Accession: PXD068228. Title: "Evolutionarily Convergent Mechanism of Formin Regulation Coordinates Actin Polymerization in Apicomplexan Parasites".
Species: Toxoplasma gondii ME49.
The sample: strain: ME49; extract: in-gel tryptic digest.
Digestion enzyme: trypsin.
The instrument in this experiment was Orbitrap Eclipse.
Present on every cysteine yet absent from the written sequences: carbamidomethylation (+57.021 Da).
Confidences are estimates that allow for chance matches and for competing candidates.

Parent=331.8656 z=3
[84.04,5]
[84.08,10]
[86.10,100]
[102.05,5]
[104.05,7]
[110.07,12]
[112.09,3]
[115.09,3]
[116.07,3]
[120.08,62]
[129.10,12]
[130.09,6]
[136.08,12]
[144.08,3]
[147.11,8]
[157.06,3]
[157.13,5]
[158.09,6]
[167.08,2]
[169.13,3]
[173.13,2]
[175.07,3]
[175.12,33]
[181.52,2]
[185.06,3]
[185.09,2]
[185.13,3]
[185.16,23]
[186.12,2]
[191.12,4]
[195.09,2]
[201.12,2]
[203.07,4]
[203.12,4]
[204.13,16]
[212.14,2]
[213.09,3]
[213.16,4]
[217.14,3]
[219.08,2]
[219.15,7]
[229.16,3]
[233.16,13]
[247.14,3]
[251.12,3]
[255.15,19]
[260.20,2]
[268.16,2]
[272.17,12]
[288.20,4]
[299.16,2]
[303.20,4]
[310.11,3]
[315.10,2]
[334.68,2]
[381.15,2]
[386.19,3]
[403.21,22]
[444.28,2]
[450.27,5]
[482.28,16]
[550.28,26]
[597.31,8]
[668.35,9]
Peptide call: LVLADGHLR - almost certain
Calculated mass: 992.5767 Da; Precursor error: -1.8 ppm; Intensity explained: 40%; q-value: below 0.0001; Protein match: Uncharacterized protein (TGME49_313770, S8EU38); Protein positions: 626-634; Species: Toxoplasma gondii; Order not shown by the fragments: L1-V2, G6-H7
Peaks accounted for: 86.10 imm L/I | 110.07 imm H | 112.09 imm R-17 | 158.09 y1-17 | 175.12 y1 | 185.16 a2 | 213.16 b2 | 288.20 y2 | 299.16 y5^2 | 310.11 int(DGH) | 334.68 y6^2 | 381.15 int(ADGH) | 482.28 y4 | 597.31 y5 | 668.35 y6